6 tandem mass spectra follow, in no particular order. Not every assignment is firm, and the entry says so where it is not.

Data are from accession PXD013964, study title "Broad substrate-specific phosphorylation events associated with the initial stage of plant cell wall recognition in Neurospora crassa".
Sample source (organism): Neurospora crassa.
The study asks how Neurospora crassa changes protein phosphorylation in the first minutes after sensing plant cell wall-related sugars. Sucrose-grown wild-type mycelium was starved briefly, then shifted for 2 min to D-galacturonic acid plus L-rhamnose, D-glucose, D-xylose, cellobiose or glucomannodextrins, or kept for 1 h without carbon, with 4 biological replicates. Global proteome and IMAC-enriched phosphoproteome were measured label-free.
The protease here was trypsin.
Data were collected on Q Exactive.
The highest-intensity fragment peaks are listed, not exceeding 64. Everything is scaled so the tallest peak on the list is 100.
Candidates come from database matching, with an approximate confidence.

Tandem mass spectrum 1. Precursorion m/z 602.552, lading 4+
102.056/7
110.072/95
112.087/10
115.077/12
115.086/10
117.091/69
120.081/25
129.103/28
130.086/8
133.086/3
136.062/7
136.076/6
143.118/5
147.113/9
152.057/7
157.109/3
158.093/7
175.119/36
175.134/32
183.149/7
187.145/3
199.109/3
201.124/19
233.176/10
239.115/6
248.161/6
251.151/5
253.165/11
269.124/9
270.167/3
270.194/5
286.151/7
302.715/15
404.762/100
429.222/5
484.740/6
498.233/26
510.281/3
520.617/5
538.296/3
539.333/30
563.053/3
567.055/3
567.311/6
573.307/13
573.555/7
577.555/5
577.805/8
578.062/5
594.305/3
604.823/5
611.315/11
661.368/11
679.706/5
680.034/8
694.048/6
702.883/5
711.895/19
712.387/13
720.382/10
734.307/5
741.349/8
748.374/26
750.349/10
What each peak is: 175.12 y1 | 539.33 y5 | 270.17 y5++ | 404.76 y7++ | 286.15 b2 | 498.23 b4 | 611.32 b5 | 748.37 b6 | 157.11 y1-H2O | 158.09 y1-NH3 | 604.82 y11-H3PO4++ | 661.37 y12-H3PO4++ | 711.90 y13-H3PO4++ | 269.12 b2-NH3 | 484.74 b8-H2O++ | 750.35 b13-H3PO4++ | 102.06 a1 | 720.38 a6 | 577.56 precursor-H3PO4++++ | 239.12 int. HT | 251.15 int. LH | 270.19 int. LR | 110.07 imm H | 112.09 imm R-NH3 | 577.81 precursor-H3PO4++++ isotope
Best match: ERPDLHHTLS[+79.9663]SEDLRPPAVR at M+2
Confidence in the match: 55%
Not ruled out: ERPDLHHTLSS[+79.9663]EDLRPPAVR at M+2 35%

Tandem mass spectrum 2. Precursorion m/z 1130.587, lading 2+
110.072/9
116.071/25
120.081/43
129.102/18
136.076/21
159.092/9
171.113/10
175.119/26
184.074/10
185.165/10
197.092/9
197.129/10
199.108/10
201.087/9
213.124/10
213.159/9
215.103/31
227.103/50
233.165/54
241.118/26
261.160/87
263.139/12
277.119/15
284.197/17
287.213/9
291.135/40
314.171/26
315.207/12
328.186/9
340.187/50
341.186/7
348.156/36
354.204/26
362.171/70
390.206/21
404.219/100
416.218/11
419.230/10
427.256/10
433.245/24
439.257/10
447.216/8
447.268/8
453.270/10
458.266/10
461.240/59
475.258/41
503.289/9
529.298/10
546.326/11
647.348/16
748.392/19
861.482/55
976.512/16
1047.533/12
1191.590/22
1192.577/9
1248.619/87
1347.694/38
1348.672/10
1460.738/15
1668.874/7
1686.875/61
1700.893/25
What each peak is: 175.12 y1 | 503.29 y4 | 647.35 y6 | 748.39 y7 | 861.48 y8 | 976.51 y9 | 1047.53 y10 | 1191.59 y12 | 1248.62 y13 | 1347.69 y14 | 1686.88 y17 | 261.16 b2 | 404.22 b3 | 475.26 b4 | 1668.87 y17-H2O | 233.17 a2 | 171.11 int. AV | 185.17 int. LV-CO | 197.09 int. E[+14.0157]A-H2O | 197.13 int. VP | 199.11 int. PE-CO | 213.16 int. LV | 215.10 int. E[+14.0157]A | 227.10 int. PE | 263.14 int. FE[+14.0157]-CO | 291.14 int. FE[+14.0157] | 314.17 int. E[+14.0157]AV | 340.19 int. PEL | 362.17 int. FE[+14.0157]A | 439.26 int. VPEL | 461.24 int. FE[+14.0157]AV | 120.08 imm F
Best match: IFE[+14.0157]AVPELVGGSADLTGSNLTR
Confidence in the match: 80%
Not ruled out: IFEAVPE[+14.0157]LVGGSADLTGSNLTR 5%

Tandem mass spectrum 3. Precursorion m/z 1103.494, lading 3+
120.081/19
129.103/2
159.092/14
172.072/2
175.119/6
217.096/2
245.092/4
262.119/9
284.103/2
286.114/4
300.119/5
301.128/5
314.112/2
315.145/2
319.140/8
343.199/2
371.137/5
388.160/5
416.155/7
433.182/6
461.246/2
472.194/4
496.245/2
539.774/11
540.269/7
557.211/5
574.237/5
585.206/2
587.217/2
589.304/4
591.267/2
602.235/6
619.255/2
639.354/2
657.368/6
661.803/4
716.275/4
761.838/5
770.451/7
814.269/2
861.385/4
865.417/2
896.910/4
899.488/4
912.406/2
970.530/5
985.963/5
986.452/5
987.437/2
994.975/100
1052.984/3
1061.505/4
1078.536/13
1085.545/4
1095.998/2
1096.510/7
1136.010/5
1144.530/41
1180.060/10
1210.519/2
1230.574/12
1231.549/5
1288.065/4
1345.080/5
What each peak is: 175.12 y1 | 461.25 y4 | 589.30 y5 | 865.42 y7 | 1078.54 y9 | 539.77 y9++ | 661.80 y11++ | 761.84 y13++ | 861.39 y15++ | 896.91 y16++ | 994.98 y18++ | 1096.00 y20++ | 1144.53 y21++ | 1180.06 y22++ | 1230.57 y23++ | 1288.07 y24++ | 262.12 b2 | 319.14 b3 | 433.18 b4 | 619.26 b5 | 1061.51 y9-NH3 | 985.96 y18-H2O++ | 986.45 y18-NH3++ | 1136.01 y21-NH3++ | 245.09 b2-NH3 | 301.13 b3-H2O | 416.16 b4-NH3 | 602.24 b5-NH3 | 716.28 b6-NH3 | 591.27 a5 | 172.07 int. NG | 286.11 int. NGN | 300.12 int. PSD | 472.19 int. NGNW | 120.08 imm F | 159.09 imm W
Best match: FNGNWNDTAPSDPVAAQAEEDGRFEQASQR at M+1
Confidence in the match: 90%
Not ruled out: FNGNWN[+0.9840]DTAPSDPVAAQAEEDGRFEQASQR 5%
Modified residues: none | Intensity explained: 77% | Cleavages seen: 19 of 29 | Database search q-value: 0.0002

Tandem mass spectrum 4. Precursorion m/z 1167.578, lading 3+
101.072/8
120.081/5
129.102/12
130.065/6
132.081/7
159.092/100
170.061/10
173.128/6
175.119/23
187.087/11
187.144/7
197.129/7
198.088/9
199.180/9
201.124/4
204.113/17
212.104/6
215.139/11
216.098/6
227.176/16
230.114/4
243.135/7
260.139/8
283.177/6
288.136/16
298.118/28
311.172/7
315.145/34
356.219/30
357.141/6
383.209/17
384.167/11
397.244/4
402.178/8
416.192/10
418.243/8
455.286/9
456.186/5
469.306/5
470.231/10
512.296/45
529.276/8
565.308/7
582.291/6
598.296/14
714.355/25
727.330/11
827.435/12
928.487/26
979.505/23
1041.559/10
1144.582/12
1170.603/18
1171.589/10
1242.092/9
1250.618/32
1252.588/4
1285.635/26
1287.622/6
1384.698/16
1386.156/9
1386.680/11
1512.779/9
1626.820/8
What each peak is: 175.12 y1 | 512.30 y4 | 714.36 y6 | 827.44 y7 | 928.49 y8 | 1041.56 y9 | 1170.60 y10 | 1285.64 y11 | 1384.70 y12 | 1512.78 y13 | 1626.82 y14 | 1144.58 y20++ | 1250.62 y22++ | 1386.16 y25++ | 215.14 b2 | 529.28 b4 | 1242.09 y22-NH3++ | 197.13 b2-H2O | 383.21 b3-H2O | 598.30 b5-H2O | 187.14 a2 | 173.13 int. SI-CO | 198.09 int. QS-H2O | 201.12 int. SI | 212.10 int. TQ-H2O | 216.10 int. QS | 230.11 int. TQ | 243.14 int. EI | 260.14 int. TW-CO | 288.14 int. TW | 315.15 int. WQ | 384.17 int. WQS-H2O | 402.18 int. WQS | 416.19 int. TWQ | 101.07 imm Q | 159.09 imm W
Best match: LTWQSIGN[+0.9840]VPDMGMTQLNKVDEITISDSHLR at M+1
Confidence in the match: 80%
Not ruled out: LTWQSIGNVPDMGMTQLNKVDEITISDSHLR at M+2 10%

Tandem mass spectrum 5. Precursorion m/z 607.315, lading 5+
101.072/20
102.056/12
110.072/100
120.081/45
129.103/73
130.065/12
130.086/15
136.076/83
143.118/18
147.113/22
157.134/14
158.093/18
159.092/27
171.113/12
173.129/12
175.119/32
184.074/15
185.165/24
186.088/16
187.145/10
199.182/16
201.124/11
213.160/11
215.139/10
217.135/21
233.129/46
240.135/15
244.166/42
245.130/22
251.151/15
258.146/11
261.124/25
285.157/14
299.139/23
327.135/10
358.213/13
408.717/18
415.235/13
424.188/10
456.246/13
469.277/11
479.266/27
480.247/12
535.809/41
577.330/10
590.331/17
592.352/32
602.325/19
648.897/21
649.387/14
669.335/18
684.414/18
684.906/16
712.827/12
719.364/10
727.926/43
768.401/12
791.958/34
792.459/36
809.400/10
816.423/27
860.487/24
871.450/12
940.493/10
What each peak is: 175.12 y1 | 602.33 y5 | 415.24 y7++ | 479.27 y8++ | 535.81 y9++ | 592.35 y10++ | 648.90 y11++ | 684.41 y12++ | 727.93 y13++ | 791.96 y14++ | 860.49 y15++ | 261.12 b2 | 424.19 b3 | 158.09 y1-NH3 | 940.49 y8-NH3 | 233.13 a2 | 240.14 int. EK-H2O | 251.15 int. LH | 258.15 int. EK | 299.14 int. YY-CO | 327.14 int. YY | 101.07 imm Q | 102.06 imm E | 110.07 imm H | 136.08 imm Y | 159.09 imm W | 792.46 y14++ isotope
Best match: PYYEKSEDWLHQSALLLQARPQTTR at M+2
Confidence in the match: 99%
Modified residues: none | Intensity explained: 54% | Cleavages seen: 13 of 24 | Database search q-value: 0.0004

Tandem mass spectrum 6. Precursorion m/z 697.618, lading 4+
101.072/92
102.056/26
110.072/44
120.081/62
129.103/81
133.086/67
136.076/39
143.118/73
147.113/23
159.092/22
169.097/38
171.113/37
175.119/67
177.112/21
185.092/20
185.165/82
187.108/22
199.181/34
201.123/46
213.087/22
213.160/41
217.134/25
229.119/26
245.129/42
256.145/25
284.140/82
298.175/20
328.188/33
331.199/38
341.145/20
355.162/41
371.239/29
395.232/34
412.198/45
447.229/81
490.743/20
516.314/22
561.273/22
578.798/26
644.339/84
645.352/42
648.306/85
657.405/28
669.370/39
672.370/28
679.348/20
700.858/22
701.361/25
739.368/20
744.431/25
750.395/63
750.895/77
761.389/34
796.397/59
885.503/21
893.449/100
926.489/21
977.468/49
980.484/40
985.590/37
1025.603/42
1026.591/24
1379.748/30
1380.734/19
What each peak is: 175.12 y1 | 739.37 y6 | 796.40 y7 | 893.45 y8 | 447.23 y8++ | 980.48 y9 | 490.74 y9++ | 644.34 y12++ | 679.35 b5 | 578.80 b9++ | 700.86 b11++ | 750.40 b12++ | 926.49 b7-H2O | 199.18 a2 | 298.18 int. PLS | 395.23 int. PPLS | 102.06 imm E | 110.07 imm H | 120.08 imm F | 136.08 imm Y | 159.09 imm W | 701.36 b11++ isotope | 750.90 b12++ isotope
Best match: LLEHWKHPDPFVPPLSPGGSKYER at M+1
Confidence in the match: 90%
Modified residues: none | Intensity explained: 38% | Cleavages seen: 9 of 23 | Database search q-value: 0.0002